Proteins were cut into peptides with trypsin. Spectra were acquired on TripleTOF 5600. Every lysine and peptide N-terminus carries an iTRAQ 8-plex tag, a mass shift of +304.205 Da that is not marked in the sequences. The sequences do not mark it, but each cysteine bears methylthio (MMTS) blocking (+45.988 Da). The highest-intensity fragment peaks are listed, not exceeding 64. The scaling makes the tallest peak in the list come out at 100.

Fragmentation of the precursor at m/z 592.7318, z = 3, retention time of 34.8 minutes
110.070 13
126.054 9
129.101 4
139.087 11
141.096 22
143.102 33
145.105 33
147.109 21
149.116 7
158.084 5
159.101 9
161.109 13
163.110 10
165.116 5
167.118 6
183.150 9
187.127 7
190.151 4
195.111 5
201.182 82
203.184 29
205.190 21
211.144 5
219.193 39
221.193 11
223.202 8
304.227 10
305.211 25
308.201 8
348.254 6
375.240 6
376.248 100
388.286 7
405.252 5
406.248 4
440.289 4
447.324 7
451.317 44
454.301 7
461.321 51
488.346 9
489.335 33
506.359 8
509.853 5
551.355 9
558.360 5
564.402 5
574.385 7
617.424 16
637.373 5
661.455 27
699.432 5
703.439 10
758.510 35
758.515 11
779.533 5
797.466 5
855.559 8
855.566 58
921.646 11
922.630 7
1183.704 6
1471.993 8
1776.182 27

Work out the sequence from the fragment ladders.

At charge 3+, a precursor m/z of 592.7318 gives a neutral mass of 1775.174 Da.

The y ladder begins at 19.018 (water plus a proton) and is read from the C-terminus:
y1 451.317: +432.299 = K(+304.21)
y2 564.402: +113.085 = L/I
y3 661.455: +97.053 = P
y4 758.510: +97.055 = P
y5 855.559: +97.049 = P
Step from the last y ion to MH+: 920.62 = a gap, not read here

Here is the b series, read from the N-terminus and starting from a proton (1.007):
b1 376.248: +375.241 = A with the terminal +304.21
b2 489.335: +113.087 = L/I
b3 921.646: +432.311 = K(+304.21)

The matching peptide is ALKPPPIK; 1775.180 Da is its calculated mass. Caveat: nothing in these steps tells L from I.

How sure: 99%
Peak annotations: 305.211 = intact tag, 348.254 = a1, 376.248 = b1, 405.252 = int. PPPI, 451.317 = y1, 461.321 = b3++, 489.335 = b2, 509.853 = b4++, 564.402 = y2, 661.455 = y3, 758.510 = y4, 855.559 = y5, 921.646 = b3, 1776.182 = precursor